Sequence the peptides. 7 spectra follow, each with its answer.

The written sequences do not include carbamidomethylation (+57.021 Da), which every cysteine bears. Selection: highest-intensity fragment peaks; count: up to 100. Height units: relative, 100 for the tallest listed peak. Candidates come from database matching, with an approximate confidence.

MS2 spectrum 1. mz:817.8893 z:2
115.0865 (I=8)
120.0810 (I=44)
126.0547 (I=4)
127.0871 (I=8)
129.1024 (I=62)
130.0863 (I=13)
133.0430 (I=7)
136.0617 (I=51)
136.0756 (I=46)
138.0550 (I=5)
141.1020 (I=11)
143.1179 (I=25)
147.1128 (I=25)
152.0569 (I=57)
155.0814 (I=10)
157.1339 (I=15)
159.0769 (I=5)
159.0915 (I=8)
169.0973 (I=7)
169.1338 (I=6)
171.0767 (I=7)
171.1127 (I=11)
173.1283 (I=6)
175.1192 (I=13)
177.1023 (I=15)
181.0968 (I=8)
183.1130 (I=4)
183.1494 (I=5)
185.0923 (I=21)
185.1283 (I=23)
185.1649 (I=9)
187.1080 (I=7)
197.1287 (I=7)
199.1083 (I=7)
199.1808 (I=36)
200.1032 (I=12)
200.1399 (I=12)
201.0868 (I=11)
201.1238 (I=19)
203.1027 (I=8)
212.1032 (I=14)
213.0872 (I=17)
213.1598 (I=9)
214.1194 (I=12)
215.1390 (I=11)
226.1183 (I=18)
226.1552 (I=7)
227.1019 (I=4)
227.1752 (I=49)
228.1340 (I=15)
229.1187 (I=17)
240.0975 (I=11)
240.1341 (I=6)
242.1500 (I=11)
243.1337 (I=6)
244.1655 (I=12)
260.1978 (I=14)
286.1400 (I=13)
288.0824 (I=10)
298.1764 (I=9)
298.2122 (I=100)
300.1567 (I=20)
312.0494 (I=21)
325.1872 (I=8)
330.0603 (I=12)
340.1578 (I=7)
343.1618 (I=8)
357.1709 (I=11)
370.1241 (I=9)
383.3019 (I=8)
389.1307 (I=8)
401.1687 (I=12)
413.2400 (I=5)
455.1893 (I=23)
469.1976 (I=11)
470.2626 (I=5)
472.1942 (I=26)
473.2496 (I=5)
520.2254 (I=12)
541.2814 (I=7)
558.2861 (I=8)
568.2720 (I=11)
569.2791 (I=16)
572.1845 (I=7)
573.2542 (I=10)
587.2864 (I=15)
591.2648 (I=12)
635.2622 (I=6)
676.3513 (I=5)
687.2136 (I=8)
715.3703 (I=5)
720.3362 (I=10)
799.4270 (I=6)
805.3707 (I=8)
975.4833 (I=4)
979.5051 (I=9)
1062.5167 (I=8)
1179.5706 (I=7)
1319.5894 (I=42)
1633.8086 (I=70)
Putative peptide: TTLPCSGLGISDEER
Assignment confidence: strong, 90%
Calculated monoisotopic mass: 1633.7618 Da
Mass error: +1.4 ppm
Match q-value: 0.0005
Order not shown by the fragments: G7-L8, G9-I10, S11-E14
Peak labels: y1 = 175.1192 | y5 = 635.2622 | y7 = 805.3707 | y9 = 975.4833 | y10 = 1062.5167 | y12 = 1319.5894 | b2 = 203.1027 | b4 = 413.2400 | b2-H2O = 185.0923 | b3-H2O = 298.1764 | Imm-C(cam) = 133.0430

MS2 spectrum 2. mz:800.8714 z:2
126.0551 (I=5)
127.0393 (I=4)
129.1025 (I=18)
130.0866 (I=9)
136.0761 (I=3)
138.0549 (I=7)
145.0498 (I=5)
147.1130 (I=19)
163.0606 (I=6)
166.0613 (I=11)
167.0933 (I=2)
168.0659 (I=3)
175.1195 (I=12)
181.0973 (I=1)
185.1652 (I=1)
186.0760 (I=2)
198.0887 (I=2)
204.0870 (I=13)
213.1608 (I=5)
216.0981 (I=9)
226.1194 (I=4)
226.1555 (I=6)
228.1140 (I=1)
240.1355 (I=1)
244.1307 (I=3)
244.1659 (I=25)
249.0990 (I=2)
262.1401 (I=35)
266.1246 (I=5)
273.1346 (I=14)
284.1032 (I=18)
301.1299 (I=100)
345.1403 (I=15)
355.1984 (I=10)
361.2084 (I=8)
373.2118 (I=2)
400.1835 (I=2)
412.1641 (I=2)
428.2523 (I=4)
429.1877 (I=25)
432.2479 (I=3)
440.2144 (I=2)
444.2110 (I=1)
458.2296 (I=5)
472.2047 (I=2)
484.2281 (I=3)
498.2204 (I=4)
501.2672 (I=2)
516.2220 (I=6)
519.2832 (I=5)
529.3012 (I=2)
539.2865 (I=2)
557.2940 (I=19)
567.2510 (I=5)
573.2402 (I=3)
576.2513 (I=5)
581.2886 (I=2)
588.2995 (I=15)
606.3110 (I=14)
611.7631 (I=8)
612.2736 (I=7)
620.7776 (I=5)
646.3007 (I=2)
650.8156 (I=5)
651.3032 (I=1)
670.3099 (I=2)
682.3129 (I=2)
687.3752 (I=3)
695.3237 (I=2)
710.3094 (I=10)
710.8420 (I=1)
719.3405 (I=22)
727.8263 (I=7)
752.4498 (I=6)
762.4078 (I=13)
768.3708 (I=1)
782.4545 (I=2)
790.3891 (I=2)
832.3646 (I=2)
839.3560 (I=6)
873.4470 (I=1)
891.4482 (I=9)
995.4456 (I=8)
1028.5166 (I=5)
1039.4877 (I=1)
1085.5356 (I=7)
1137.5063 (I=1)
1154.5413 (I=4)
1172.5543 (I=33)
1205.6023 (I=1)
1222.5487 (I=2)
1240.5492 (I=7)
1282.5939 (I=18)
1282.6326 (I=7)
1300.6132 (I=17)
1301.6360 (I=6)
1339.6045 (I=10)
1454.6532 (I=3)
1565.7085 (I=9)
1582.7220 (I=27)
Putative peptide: YHQSGHEGVSSAVDK
Assignment confidence: very strong, 99%
Calculated monoisotopic mass: 1599.7277 Da
Mass error: +0.3 ppm
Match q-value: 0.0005
Order not shown by the fragments: G8-V9
Peak labels: y1 = 147.1130 | y2 = 262.1401 | y3 = 361.2084 | y4 = 432.2479 | y5 = 519.2832 | y6 = 606.3110 | y8 = 762.4078 | y9 = 891.4482 | y10 = 1028.5166 | y11 = 1085.5356 | y12 = 1172.5543 | y13 = 1300.6132 | y13²⁺ = 650.8156 | y14²⁺ = 719.3405 | b2 = 301.1299 | b3 = 429.1877 | b4 = 516.2220 | b5 = 573.2402 | b6 = 710.3094 | b7 = 839.3560 | b9 = 995.4456 | b9²⁺ = 498.2204 | b12 = 1240.5492 | b12²⁺ = 620.7776 | b13 = 1339.6045 | b13²⁺ = 670.3099 | b14 = 1454.6532 | b14²⁺ = 727.8263 | y1-H2O = 129.1025 | y1-NH3 = 130.0866 | y2-H2O = 244.1307 | y5-H2O = 501.2672 | y6-H2O = 588.2995 | y7-H2O = 687.3752 | y9-H2O = 873.4470 | y12-H2O = 1154.5413 | y13-H2O = 1282.5939 | y14-NH3²⁺ = 710.8420 | b3-NH3 = 412.1641 | b11-H2O²⁺ = 576.2513 | b12-H2O = 1222.5487 | b12-H2O²⁺ = 611.7631 | b12-NH3²⁺ = 612.2736 | a2 = 273.1346 | a6 = 682.3129 | int QS-H2O = 198.0887 | int QS = 216.0981 | int HQ = 266.1246 | Imm-Y = 136.0761

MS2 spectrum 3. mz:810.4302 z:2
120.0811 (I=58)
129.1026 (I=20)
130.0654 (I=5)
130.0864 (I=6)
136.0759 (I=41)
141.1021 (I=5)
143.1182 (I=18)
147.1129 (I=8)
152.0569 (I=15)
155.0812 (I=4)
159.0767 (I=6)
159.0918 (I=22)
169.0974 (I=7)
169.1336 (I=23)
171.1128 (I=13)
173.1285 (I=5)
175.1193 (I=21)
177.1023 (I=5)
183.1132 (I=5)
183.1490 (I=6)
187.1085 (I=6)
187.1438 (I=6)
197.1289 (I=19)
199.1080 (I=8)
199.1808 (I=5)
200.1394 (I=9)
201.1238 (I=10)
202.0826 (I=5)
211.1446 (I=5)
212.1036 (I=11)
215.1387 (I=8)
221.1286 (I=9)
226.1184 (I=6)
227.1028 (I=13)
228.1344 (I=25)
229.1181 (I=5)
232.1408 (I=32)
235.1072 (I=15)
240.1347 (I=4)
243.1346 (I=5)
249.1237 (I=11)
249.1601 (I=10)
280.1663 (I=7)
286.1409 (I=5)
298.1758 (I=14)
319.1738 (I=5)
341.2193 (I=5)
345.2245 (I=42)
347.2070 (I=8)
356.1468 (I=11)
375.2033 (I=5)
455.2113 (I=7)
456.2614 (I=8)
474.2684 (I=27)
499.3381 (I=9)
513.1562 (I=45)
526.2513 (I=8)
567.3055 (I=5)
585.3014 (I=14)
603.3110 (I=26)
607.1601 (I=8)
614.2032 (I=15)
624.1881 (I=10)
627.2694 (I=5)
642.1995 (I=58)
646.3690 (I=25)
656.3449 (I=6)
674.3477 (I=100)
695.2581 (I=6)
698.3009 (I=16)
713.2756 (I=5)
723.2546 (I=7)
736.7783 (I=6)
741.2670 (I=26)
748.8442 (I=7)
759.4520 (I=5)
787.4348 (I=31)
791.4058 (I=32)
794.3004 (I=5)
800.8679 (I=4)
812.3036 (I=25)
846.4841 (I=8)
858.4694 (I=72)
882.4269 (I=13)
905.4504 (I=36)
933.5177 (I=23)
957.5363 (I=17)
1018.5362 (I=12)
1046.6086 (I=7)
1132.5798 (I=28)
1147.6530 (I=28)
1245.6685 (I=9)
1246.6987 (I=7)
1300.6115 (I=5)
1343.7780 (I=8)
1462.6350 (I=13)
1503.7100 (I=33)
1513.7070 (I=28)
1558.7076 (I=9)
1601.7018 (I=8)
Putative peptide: AVGFLNINPFVEGSR
Assignment confidence: very strong, 99%
Calculated monoisotopic mass: 1618.8467 Da
Mass error: -0.6 ppm
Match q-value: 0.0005
Order not shown by the fragments: A1-V2, P9-E12, G13-S14
Peak labels: y1 = 175.1193 | y3 = 319.1738 | y7 = 791.4058 | y8 = 905.4504 | y9 = 1018.5362 | y10 = 1132.5798 | y11 = 1245.6685 | b2 = 171.1128 | b3 = 228.1344 | b4 = 375.2033 | b6-NH3 = 585.3014 | a2 = 143.1182 | a3 = 200.1394 | a4 = 347.2070 | Imm-F = 120.0811

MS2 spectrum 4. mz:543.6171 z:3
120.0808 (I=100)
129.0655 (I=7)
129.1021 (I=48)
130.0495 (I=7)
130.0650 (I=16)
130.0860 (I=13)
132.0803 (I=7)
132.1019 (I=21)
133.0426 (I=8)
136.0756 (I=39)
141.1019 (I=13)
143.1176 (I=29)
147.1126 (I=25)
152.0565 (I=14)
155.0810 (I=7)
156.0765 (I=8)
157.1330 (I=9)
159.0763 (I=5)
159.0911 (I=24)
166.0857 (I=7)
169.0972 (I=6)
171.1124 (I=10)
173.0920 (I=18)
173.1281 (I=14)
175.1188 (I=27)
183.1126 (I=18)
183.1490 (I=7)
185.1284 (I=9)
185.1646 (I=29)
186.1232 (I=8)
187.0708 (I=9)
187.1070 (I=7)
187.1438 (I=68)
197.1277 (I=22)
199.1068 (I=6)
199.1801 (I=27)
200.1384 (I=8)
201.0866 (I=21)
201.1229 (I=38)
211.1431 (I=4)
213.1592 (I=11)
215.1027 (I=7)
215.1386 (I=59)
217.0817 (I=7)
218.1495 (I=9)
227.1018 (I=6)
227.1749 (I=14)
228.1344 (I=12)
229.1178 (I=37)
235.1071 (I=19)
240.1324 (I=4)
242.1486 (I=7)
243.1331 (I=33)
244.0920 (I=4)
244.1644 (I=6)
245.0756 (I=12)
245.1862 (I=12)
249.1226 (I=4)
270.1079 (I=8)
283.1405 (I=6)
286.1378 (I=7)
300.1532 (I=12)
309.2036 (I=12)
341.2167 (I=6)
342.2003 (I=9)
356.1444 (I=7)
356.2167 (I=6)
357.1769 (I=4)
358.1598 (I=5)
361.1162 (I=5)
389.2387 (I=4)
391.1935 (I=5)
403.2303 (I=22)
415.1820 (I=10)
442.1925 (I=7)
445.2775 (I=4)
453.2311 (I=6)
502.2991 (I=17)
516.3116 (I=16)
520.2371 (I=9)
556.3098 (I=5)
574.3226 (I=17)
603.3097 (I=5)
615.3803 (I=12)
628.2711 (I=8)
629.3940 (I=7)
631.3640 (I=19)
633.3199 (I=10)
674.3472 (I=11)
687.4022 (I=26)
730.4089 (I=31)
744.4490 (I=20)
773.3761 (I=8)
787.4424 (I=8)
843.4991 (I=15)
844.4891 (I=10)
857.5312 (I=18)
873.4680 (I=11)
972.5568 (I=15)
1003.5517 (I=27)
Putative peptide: AEVDVADELLENLAK
Assignment confidence: strong, 90%
Calculated monoisotopic mass: 1627.8305 Da
Mass error: -0.6 ppm
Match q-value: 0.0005
Order not shown by the fragments: A1-E2, V5-L9, N12-L13
Peak labels: y1 = 147.1126 | y2 = 218.1495 | y4 = 445.2775 | y5 = 574.3226 | y6 = 687.4022 | b2 = 201.0866 | b3 = 300.1532 | b4 = 415.1820 | y1-H2O = 129.1021 | y1-NH3 = 130.0860 | y2-H2O = 200.1384 | y2-NH3 = 201.1229 | y5-H2O = 556.3098 | a2 = 173.0920

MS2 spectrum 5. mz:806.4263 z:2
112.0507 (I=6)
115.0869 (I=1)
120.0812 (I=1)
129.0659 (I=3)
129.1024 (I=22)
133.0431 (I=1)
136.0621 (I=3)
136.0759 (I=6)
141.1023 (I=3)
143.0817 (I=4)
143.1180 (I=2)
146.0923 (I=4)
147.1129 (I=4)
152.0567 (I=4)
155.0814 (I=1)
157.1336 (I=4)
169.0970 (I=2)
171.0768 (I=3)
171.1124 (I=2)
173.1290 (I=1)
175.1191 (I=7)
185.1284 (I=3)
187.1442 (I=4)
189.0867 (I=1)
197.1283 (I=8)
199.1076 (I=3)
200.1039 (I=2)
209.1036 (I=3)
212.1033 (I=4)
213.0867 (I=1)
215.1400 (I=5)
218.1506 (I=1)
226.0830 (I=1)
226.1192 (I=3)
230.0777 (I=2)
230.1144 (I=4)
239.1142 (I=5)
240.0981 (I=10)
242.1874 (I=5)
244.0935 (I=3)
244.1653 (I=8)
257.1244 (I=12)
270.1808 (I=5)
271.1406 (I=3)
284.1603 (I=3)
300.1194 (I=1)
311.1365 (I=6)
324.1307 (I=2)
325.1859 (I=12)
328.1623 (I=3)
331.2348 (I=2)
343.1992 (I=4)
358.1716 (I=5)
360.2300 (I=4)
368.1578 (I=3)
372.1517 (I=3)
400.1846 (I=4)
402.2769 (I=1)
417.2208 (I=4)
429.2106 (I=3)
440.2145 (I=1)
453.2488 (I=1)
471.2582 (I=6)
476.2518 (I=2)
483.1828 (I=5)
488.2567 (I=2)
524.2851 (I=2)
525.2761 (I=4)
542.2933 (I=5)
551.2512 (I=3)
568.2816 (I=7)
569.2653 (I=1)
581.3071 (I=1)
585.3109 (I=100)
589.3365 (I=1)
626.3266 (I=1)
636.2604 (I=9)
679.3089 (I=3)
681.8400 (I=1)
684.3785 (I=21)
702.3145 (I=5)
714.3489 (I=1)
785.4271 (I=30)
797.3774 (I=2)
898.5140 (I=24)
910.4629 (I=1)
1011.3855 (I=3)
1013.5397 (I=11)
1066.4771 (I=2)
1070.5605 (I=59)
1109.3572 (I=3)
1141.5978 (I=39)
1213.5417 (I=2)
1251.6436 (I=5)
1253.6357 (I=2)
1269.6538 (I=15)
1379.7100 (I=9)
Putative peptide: LTQQAGDLTVPAGGQR
Assignment confidence: very strong, 99%
Calculated monoisotopic mass: 1610.8376 Da
Mass error: +0.3 ppm
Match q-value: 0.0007
Order not shown by the fragments: L1-T2, G13-Q15
Peak labels: y1 = 175.1191 | y4 = 417.2208 | y5 = 488.2567 | y6 = 585.3109 | y7 = 684.3785 | y8 = 785.4271 | y9 = 898.5140 | y10 = 1013.5397 | y11 = 1070.5605 | y12 = 1141.5978 | y13 = 1269.6538 | b2 = 215.1400 | b3 = 343.1992 | b4 = 471.2582 | b5 = 542.2933 | b7 = 714.3489 | y6-NH3 = 568.2816 | y13-H2O = 1251.6436 | y13-H2O²⁺ = 626.3266 | y14-H2O = 1379.7100 | b2-H2O = 197.1283 | b3-H2O = 325.1859 | b4-H2O = 453.2488 | b5-H2O = 524.2851 | b6-H2O = 581.3071 | b9-H2O = 910.4629 | a2 = 187.1442 | int AG = 129.0659 | int PA-CO = 141.1023 | int PA = 169.0970 | int QA = 200.1039 | int TQ-H2O = 212.1033 | int PAG = 226.1192 | int TQ = 230.1144 | int AGD = 244.0935 | int QQ = 257.1244 | int QQA = 328.1623 | int TQQ = 358.1716 | int QAGD = 372.1517 | int TQQA = 429.2106

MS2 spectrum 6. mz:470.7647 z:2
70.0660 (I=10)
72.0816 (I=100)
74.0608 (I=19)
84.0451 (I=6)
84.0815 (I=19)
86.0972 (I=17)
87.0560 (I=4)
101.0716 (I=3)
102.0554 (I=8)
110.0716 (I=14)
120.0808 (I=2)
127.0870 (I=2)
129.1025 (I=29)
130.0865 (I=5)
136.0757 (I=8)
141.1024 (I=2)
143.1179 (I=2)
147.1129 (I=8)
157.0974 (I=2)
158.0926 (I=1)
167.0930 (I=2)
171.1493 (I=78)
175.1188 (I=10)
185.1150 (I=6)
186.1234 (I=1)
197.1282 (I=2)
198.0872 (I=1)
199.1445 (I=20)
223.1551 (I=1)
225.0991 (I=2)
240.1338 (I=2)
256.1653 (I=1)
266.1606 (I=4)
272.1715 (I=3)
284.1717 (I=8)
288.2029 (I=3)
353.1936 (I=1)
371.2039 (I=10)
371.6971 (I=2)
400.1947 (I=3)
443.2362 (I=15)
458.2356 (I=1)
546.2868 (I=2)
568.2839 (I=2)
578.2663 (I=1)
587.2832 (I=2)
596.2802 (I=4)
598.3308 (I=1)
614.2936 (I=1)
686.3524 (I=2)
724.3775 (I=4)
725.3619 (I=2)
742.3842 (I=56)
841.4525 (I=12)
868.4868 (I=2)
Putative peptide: VVGSNISHK
Assignment confidence: very strong, 99%
Calculated monoisotopic mass: 939.5138 Da
Mass error: +1.1 ppm
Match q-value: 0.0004
Order not shown by the fragments: N5-I6
Peak labels: y1 = 147.1129 | y2 = 284.1717 | y3 = 371.2039 | y5 = 598.3308 | y7 = 742.3842 | y7²⁺ = 371.6971 | y8 = 841.4525 | b2 = 199.1445 | b3 = 256.1653 | y1-H2O = 129.1025 | y1-NH3 = 130.0865 | y2-H2O = 266.1606 | y3-H2O = 353.1936 | y7-H2O = 724.3775 | y7-NH3 = 725.3619 | a2 = 171.1493 | int VG = 157.0974 | int SH = 225.0991 | Imm-V = 72.0816 | Imm-K-NH3 = 84.0815 | Imm-L/I = 86.0972 | Imm-N = 87.0560 | Imm-H = 110.0716

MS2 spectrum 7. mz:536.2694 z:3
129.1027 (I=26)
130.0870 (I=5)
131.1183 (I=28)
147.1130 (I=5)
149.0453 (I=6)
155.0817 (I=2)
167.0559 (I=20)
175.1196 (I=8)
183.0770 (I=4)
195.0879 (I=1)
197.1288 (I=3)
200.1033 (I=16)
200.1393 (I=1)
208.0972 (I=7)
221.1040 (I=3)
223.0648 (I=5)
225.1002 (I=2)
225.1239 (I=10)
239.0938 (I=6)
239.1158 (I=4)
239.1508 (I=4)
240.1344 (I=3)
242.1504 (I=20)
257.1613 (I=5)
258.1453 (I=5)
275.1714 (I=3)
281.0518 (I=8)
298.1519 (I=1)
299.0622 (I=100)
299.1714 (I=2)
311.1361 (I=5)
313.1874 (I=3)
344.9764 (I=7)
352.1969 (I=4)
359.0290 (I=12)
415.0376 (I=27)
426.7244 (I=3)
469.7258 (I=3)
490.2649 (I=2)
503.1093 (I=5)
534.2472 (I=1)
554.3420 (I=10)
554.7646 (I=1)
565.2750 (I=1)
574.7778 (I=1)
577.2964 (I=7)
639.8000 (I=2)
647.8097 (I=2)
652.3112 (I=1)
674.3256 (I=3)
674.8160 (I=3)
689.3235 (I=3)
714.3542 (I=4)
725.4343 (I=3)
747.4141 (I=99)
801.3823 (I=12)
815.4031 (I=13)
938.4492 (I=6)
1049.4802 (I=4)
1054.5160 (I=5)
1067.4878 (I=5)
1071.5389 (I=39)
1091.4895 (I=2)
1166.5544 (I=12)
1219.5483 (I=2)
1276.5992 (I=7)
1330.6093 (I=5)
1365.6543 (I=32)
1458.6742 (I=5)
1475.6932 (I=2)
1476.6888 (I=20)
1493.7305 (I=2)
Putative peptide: LQAQVEHSHSSQQK
Assignment confidence: very strong, 99%
Calculated monoisotopic mass: 1605.7859 Da
Mass error: +0.3 ppm
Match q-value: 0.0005
Order not shown by the fragments: L1-Q2, S11-Q12
Peak labels: y1 = 147.1130 | y2 = 275.1714 | y4 = 490.2649 | y5 = 577.2964 | y6 = 714.3542 | y7 = 801.3823 | y8 = 938.4492 | y8²⁺ = 469.7258 | y9 = 1067.4878 | y9²⁺ = 534.2472 | y10 = 1166.5544 | y11²⁺ = 647.8097 | y12 = 1365.6543 | b2 = 242.1504 | b3 = 313.1874 | y1-H2O = 129.1027 | y1-NH3 = 130.0870 | y2-H2O = 257.1613 | y2-NH3 = 258.1453 | y9-H2O = 1049.4802 | y10-H2O²⁺ = 574.7778 | y11-H2O = 1276.5992 | y12-H2O²⁺ = 674.3256 | y12-NH3²⁺ = 674.8160 | y13-H2O = 1475.6932 | y13-NH3 = 1476.6888 | b2-NH3 = 225.1239 | int AQV = 299.1714

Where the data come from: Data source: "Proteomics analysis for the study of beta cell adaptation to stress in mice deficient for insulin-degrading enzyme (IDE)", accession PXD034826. The biological source of the sample is Mus musculus. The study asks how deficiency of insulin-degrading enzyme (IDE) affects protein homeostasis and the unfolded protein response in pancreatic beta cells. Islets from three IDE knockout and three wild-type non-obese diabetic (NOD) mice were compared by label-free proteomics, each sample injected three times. Digestion was done with trypsin. Note that the instrument was timsTOF. The peak lists were processed by MaxQuant, which moves fragments of known charge to their 1+ m/z.